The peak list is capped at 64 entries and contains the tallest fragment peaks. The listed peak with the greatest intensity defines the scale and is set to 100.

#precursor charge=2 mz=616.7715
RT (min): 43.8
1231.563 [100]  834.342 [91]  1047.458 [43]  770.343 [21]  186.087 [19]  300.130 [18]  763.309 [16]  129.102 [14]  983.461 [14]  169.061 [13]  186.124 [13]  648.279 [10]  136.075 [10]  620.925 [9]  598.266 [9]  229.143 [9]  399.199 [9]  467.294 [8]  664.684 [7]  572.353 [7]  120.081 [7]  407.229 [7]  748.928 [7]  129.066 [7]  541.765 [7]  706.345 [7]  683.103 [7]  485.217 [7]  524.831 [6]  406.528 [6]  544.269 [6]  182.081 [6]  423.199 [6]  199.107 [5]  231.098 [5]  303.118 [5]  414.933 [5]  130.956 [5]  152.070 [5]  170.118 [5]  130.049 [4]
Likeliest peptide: GQNVADYM[+15.9949]RY
Confidence in the match: confident, 99%
Modified residues: oxidation on M8 | Calculated monoisotopic mass: 1231.5292 Da | Backbone bonds with an ion: 7 of 9 | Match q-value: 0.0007 | Protein: Large ribosomal subunit protein uL18 (RPL5, P46777) | Location: 201-210 | Species: Homo sapiens | Measured neutral mass: 1231.528 Da
Interpreted peaks: y6 = 834.342, y8 = 1047.458, y6-CH4SO = 770.343, b2 = 186.087, b3 = 300.130, y5 = 763.309, y8-CH4SO = 983.461, b2-NH3 = 169.061, y4 = 648.279, immonium Y = 136.075, b4 = 399.199, y3 = 485.217, y1 = 182.081

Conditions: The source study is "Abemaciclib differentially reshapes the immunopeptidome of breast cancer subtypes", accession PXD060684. The sample material stems from Homo sapiens. Sample conditions: strain: CAMA-1; material: cell line; health: breast adenocarcinoma (HR+); treatment: abemaciclib. No protease was added before measurement. The experiment used LTQ FT as its mass spectrometer.